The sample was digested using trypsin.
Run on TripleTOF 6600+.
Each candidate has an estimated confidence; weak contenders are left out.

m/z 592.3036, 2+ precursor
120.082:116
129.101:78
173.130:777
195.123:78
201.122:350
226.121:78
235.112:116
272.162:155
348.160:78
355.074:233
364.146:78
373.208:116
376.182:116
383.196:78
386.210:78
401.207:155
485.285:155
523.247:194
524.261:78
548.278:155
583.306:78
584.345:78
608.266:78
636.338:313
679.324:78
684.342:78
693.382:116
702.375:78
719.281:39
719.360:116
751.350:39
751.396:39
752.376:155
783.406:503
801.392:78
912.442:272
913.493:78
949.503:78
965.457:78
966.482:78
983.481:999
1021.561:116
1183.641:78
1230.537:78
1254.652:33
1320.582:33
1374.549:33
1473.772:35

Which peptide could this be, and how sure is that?
SLAEFLFNDK
Conf.: 0.99

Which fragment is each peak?
120.082 [immonium F], 129.101 [y1-H2O], 173.130 [a2], 201.122 [b2], 272.162 [b3], 373.208 [a4], 376.182 [y3], 383.196 [b4-H2O], 401.207 [b4], 523.247 [y4], 548.278 [b5], 583.306 [precursor-H2O^2], 636.338 [y5], 783.406 [y6], 912.442 [y7], 965.457 [y8-H2O], 983.481 [y8]

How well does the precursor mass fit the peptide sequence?
By calculation the m/z is 592.3033, which means an error of +0.5 ppm.

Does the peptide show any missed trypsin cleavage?
It has none.

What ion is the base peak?
The peak at m/z 983.481 comes from y8, that is, the last 8 residues (AEFLFNDK), charge 1+.